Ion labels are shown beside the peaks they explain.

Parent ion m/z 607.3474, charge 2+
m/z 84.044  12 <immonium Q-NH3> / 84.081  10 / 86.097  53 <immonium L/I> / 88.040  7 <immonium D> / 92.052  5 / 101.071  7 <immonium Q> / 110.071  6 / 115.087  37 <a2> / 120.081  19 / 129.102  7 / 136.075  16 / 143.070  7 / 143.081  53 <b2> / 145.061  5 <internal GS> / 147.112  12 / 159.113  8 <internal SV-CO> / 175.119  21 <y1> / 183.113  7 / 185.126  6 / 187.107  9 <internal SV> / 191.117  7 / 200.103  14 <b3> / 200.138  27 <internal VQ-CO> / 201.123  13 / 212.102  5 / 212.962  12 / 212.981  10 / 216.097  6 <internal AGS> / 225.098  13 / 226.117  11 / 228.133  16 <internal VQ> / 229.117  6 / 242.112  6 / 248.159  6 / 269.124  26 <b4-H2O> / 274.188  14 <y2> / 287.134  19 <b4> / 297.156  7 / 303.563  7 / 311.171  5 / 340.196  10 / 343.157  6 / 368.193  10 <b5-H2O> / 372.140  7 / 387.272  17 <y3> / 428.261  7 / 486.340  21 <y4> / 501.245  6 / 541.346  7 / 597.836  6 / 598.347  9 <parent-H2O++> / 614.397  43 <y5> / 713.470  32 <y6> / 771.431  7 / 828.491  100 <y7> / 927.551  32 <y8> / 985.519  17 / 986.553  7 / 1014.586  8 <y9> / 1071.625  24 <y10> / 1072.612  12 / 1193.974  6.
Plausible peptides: {"AAGSVDVQVLVR": "high"}
Mods: none
Formula: C52H92N16O17
Calculated mass: 1212.6826 Da
Precursor mass error: -2.0 ppm
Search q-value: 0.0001
Order not fixed by the main ion series: none

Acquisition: Sample source (organism): Bos taurus. Sample details: strain: German Holstein; material: kidney cortex and medulla; medium: total mixed ration, 15% crude protein. Protease: trypsin. Measurements were performed with Q Exactive HF as the instrument.